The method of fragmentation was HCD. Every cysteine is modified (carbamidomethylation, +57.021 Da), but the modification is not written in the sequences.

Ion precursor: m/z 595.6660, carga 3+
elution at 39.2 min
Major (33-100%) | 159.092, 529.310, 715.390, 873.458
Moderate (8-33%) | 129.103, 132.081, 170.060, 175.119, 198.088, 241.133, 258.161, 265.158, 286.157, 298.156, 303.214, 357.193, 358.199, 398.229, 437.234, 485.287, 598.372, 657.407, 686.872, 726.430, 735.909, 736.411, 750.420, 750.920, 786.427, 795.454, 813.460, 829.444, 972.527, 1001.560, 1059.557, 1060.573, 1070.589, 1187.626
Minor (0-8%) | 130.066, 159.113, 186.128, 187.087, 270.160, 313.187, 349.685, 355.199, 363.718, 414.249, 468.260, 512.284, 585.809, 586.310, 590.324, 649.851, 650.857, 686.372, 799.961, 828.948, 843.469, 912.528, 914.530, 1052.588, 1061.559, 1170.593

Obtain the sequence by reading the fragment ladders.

At charge 3+, a precursor m/z of 595.6660 gives a neutral mass of 1783.976 Da.

y ions in order from the C-terminus, measured from water plus a proton (19.018):
y1 175.119: +156.101 = R
y2 303.214: +128.095 = K
y4 529.310: +226.096 = a gap that could be E + P
y5 715.390: +186.080 = W
y6 786.427: +71.037 = A
y7 873.458: +87.031 = S
y8 972.527: +99.069 = V
y9 1059.557: +87.030 = S
y10 1187.626: +128.069 = Q
From the last y ion to the intact peptide (MH+): 597.36 = a gap (residues unknown)

Start at 1.007 (a proton) and follow the b series from the N-terminus:
b 414.249: +413.242 = a gap (residues unknown)
b 485.287: +71.038 = A
b 598.372: +113.085 = L/I
b 726.430: +128.058 = Q
b 813.460: +87.030 = S
b 912.528: +99.068 = V

From these steps alone: [413.242 Da]ALQSVSAW[226.096 Da]KR. Mass does not tell L from I, so L stands for either.

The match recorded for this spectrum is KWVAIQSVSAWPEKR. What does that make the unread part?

KWV weighs 413.243, for the gap of 413.242.
PE weighs 226.095, for the gap of 226.096.
The peptide's calculated mass is 1783.973 Da.

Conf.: 99%
Peak labels:
175.119 y1
303.214 y2
529.310 y4
265.158 y4(2+)
715.390 y5
358.199 y5(2+)
786.427 y6
873.458 y7
437.234 y7(2+)
972.527 y8
1059.557 y9
1187.626 y10
650.857 y11(2+)
686.372 y12(2+)
735.909 y13(2+)
828.948 y14(2+)
414.249 b3
485.287 b4
598.372 b5
726.430 b6
363.718 b6(2+)
813.460 b7
912.528 b8
512.284 y4-NH3
349.685 y5-NH3(2+)
1170.593 y10-NH3
298.156 b2-NH3
468.260 b4-NH3
795.454 b7-H2O
398.229 b7-H2O(2+)
1052.588 b10-H2O
258.161 int. WV-CO
286.157 int. WV
313.187 int. AIQ
355.199 int. PEK
357.193 int. WVA
159.092 imm. W
736.411 y13(2+) iso1
829.444 y14(2+) iso1